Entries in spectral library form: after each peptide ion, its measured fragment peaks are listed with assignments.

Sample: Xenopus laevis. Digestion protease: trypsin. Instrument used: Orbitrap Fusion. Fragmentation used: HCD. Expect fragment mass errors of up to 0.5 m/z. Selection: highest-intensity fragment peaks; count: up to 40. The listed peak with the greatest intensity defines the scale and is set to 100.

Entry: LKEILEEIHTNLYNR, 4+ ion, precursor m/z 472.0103
129.1  100
130.1  19
136.1  59 immonium Y
175.1  52 y1
197.2  31
199.2  29
215.1  26
228.6  40
242.1  47 b2
262.7  54
285.3  25
289.1  54 y2
353.1  20 b3-H2O
370.2  15
371.2  65 b3
372.2  15 b3 iso1
399.2  49
450.3  73
452.2  59 y3
455.1  28
459.3  65 y7++
484.2  50 b4
515.6  17 y8++
562.4  24
565.3  27 y4
571.4  32
580.3  18 y9++ or b5-NH3
585.3  17
626.9  50
635.8  68
644.5  22
645.2  30 y10++
679.3  42 y5
680.2  18 y5 iso1
716.3  38
780.3  89 y6
781.3  43 y6 iso1
813.4  19 y13-H2O++
917.4  49 y7
918.4  14 y7 iso1
Confidence: 99%

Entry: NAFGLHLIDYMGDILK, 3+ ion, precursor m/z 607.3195
130.0  41
133.0  42
136.0  69 immonium Y
141.0  57
147.0  48 y1
158.0  100 a2
219.2  21
233.1  24
244.2  20
260.2  24 y2
270.1  19
325.5  22
347.2  20
385.1  20
417.2  26
427.3  23
443.2  24
483.3  20
498.2  28
513.6  23
521.5  24
545.2  57 y5
546.2  35
572.9  27 b10++
590.2  43
636.4  22
660.1  22
679.2  26
705.3  18
762.1  18
781.3  25 b14++
818.4  47 y14++
839.5  26 y7
921.7  19
955.4  19
964.5  20
1067.6  22 y9
1068.4  28
1180.6  19 y10
1181.6  23
Confidence: 99%

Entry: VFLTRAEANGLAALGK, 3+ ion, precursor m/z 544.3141
129.1  27 y1-H2O
130.1  20
136.1  15
143.1  13
147.1  21 y1
199.2  19
204.1  34 y2
219.1  60 a2
220.2  12
223.1  12
227.2  10
247.1  23 b2
317.2  14 y3
323.3  14
388.3  14 y4
429.3  9
459.2  19 y5
460.2  9
464.0  13
479.0  9
499.2  16
529.4  8
530.7  14 b10++
535.3  18
585.0  9
624.2  10
636.2  20 y13++
684.4  16 y14-NH3++ or y14-H2O++
693.0  100 y14++
715.7  15
757.4  10
758.3  11
766.5  51 y15++
767.4  16
814.4  9 y9
855.3  10
919.3  13
1068.5  9
1069.6  10
1215.6  9
Confidence: 99%

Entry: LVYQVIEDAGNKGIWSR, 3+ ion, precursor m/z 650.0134
129.2  47
136.0  100 immonium Y
147.1  29
185.1  100 a2
186.2  32
199.1  26
213.1  58 b2
215.1  24
267.1  32
292.1  56
338.0  47
341.0  20
358.2  19 b3-H2O
359.0  27 b6++
391.2  31
429.1  33
451.2  32
494.9  26 y9++
549.7  22
551.9  21
593.2  20 b11-H2O++ or b11-NH3++
616.8  44 y11++
617.9  83
618.9  45
673.4  50 y12++
723.3  33 y13++
768.4  23
776.3  32
778.4  52
779.1  34
788.1  22
848.5  42
849.4  24
860.4  24 y7
869.0  56
897.4  21
919.3  21
961.4  51
988.5  24 y9
1345.7  25 y12
Confidence: 99%

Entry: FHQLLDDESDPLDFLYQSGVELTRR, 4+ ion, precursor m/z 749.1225
136.0  8 immonium Y
175.1  6 y1
183.1  14
199.1  6
211.1  5
227.1  9
230.0  18
231.0  8
285.1  12 b2
326.1  16
393.0  18
413.1  19 b3
414.1  8
481.2  6
492.1  7
526.3  13 b4
598.8  28 y15+++
604.9  19 y10++
639.3  13 b5
661.5  15 y11++
735.0  50 y12++
735.9  15
754.3  7
792.6  77 y13++
793.4  27
849.1  36 y14++
850.0  12
869.3  13 b7
870.3  6 b7 iso1
897.7  100 y15++
898.6  54
955.0  10 y16++
956.1  8
961.4  12
962.5  8
998.7  18 y17++
999.6  10
1076.4  6
1200.4  8 b10
1201.4  10
Confidence: 99%